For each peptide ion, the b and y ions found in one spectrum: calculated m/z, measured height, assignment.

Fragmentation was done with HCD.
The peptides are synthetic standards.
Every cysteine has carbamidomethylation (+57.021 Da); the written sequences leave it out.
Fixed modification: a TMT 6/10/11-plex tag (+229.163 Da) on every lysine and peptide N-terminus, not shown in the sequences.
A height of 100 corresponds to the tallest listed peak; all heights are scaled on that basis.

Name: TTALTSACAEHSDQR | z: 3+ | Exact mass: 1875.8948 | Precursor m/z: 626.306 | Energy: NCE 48
> 1002.406:3.0 y8
> 842.375:3.0 y7
> 804.466:8.0 b6
> 771.338:3.0 y6
> 717.434:15.0 b5
> 642.295:11.0 y5
> 616.387:38.0 b4
> 505.237:6.0 y4
> 503.303:100.0 b3
> 432.266:33.0 b2
> 331.218:16.0 b1
> 321.651:2.0 y5++
> 303.178:72.0 y2
> 175.119:31.0 y1
END

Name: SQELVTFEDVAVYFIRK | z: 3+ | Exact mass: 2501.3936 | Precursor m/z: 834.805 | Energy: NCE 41
> 1716.952:12.0 y12
> 1468.836:13.0 y10
> 1339.794:25.0 y9
> 1278.641:29.0 b9
> 1224.767:20.0 y8
> 1163.615:9.0 b8
> 1125.698:24.0 y7
> 1054.661:18.0 y6
> 1034.572:9.0 b7
> 955.593:21.0 y5
> 887.504:32.0 b6
> 858.980:8.0 y12++
> 808.456:7.0 y11++
> 792.529:9.0 y4
> 786.456:73.0 b5
> 687.387:84.0 b4
> 645.461:6.0 y3
> 612.887:46.0 y8++
> 574.303:100.0 b3
> 563.353:6.0 y7++
> 478.300:7.0 y5++
> 445.261:28.0 b2
> 376.276:89.0 y1
> 317.202:33.0 b1
END

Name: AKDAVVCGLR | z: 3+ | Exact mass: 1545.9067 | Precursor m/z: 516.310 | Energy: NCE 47
> 943.598:3.0 b5
> 889.456:5.0 y8
> 844.529:3.0 b4
> 774.429:32.0 y7
> 773.492:4.0 b3
> 703.392:5.0 y6
> 630.363:3.0 b8++
> 623.861:3.0 y9++
> 604.324:10.0 y5
> 601.852:4.0 b7++
> 521.837:15.0 b6++
> 505.255:10.0 y4
> 472.302:53.0 b5++
> 422.768:66.0 b4++
> 387.250:100.0 b3++
> 345.224:11.0 y3
> 329.736:3.0 b2++
> 301.207:13.0 b1
> 288.203:4.0 y2
> 175.119:67.0 y1
END